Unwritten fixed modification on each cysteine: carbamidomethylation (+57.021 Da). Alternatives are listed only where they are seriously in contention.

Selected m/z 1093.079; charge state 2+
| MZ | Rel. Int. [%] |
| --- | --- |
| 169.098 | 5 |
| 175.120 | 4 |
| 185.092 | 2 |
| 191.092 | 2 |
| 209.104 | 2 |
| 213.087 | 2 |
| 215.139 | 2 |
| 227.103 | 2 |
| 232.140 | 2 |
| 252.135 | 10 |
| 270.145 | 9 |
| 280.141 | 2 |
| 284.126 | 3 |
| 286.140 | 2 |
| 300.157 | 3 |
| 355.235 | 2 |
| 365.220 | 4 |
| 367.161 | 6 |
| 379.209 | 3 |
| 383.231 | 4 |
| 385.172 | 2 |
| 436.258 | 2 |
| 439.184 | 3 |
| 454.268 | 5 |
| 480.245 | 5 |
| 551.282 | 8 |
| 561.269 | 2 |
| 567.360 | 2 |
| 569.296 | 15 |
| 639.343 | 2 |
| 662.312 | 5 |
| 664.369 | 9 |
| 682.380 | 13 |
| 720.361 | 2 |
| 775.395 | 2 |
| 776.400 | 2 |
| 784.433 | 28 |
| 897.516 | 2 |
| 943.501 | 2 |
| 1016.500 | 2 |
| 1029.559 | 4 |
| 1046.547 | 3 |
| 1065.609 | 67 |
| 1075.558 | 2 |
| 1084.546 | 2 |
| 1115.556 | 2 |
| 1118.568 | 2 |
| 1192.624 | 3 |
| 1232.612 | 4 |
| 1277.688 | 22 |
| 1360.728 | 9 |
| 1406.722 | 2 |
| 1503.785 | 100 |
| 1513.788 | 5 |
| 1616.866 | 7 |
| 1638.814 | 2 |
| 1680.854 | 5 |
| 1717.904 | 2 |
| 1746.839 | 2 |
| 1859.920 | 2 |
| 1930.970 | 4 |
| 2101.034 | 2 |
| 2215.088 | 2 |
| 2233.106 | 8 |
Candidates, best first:
#1 AIDPATLPEPDPALPGGGLVER | probable
Elemental formula: C97H157N25O32; Calculated mass: 2184.1426 Da; Cleavages seen: 10 of 21; Observed mass: 2184.143 Da; Residues whose order the peaks leave open: A1-D3, P4-A5, P10-D11, P12-A13, P15-E21
Peak assignments: 169.098 is internal PA | 175.120 is y(1) | 185.092 is internal DP-CO | 213.087 is internal DP | 215.139 is internal TL | 227.103 is internal PE | 252.135 is internal PAT-H2O | 270.145 is internal PAT | 284.126 is internal DPA | 300.157 is b(3) | 383.231 is internal PATL | 385.172 is internal DPAT | 436.258 is internal PALPG | 439.184 is internal PEPD | 551.282 is b(6)-H2O | 569.296 is b(6) | 639.343 is y(13)++ | 664.369 is b(7)-H2O | 682.380 is b(7) | 784.433 is y(8) | 897.516 is y(9) | 943.501 is y(19)++ | 1065.609 is y(11) | 1277.688 is y(13) | 1406.722 is y(14) | 1503.785 is y(15) | 1616.866 is y(16) | 1717.904 is y(17)

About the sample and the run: The sample was taken from Streptomyces rimosus subsp. rimosus. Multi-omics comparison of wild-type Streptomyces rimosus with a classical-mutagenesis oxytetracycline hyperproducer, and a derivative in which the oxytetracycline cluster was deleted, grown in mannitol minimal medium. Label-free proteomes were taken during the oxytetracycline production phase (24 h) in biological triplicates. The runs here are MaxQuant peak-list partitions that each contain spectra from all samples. Conditions of this sample: material: cells. Protease used: trypsin. For these measurements the instrument was Q Exactive HF. Note that fragments of known charge are reported as if singly charged.